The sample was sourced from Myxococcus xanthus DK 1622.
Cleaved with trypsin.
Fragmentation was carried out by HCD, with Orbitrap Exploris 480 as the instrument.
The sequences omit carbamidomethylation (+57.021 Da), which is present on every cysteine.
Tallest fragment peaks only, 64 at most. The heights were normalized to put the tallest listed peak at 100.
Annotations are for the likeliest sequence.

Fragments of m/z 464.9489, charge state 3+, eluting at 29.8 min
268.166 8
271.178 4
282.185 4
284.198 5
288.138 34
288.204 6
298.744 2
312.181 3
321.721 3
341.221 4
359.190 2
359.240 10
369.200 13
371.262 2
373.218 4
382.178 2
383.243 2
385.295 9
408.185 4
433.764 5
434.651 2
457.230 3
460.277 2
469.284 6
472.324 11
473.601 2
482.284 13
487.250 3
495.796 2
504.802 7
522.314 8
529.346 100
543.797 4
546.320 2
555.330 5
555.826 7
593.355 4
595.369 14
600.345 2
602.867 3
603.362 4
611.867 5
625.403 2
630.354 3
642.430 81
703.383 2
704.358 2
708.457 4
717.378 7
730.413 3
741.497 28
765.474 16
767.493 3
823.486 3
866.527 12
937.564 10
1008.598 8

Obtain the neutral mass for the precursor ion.
With 1.00728 as the proton mass, (m/z − 1.00728) × 3 = 1391.825 Da.

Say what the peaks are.
312.181 → y2+
369.200 → y3+
482.284 → y4+
595.369 → y5+
708.457 → y6+
765.474 → y7+
383.243 → y7++
866.527 → y8+
433.764 → y8++
937.564 → y9+
469.284 → y9++
1008.598 → y10+
504.802 → y10++
555.330 → y11++
611.867 → y12++
284.198 → b3+
460.277 → y9-H2O++
495.796 → y10-H2O++
546.320 → y11-H2O++
602.867 → y12-H2O++
603.362 → y12-NH3++

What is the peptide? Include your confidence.
1. AVLTAATGLLLGHR (confidence 0.99)

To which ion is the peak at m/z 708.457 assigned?
Identity of m/z 708.457: y6+ - the last 6 residues (LLLGHR), charge 1+.

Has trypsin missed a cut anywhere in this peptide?
The peptide contains none.